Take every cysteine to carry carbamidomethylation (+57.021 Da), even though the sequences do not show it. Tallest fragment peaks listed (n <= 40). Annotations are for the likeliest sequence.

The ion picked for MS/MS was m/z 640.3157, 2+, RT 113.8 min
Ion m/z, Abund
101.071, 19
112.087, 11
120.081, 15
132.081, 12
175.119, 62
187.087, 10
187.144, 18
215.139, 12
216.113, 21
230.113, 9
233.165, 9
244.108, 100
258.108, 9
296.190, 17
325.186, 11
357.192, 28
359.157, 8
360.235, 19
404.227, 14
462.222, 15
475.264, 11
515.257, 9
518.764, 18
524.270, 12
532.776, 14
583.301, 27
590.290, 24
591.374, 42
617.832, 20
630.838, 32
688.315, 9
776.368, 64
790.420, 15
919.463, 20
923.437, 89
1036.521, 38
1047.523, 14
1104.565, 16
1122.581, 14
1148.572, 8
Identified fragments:
  175.119 y1 +R
  360.235 y3 +GK
  475.264 y4 +D
  590.290 y5 +D
  776.368 y6 +W
  923.437 y7 +F
  462.222 y7 2+
  1036.521 y8 +L
  518.764 y8 2+
  244.108 b2 +GW
  357.192 b3 +L
  216.113 a2
  112.087 imm R-NH3
  120.081 imm F
Matches:
1. GWLFWDDGKR (secure)
Molecular formula: C61H82N16O15
Calculated mass: 1278.6146 Da
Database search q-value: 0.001
Order not shown by the fragments: G1-W2, G8-K9

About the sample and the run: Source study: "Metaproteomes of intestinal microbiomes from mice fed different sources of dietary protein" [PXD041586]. Sample conditions: strain: C57BL/6J; material: feces; treatment: 20% casein protein diet. Enzymatic digestion was performed using trypsin. The spectra come from Q Exactive HF, and fragmentation was by HCD.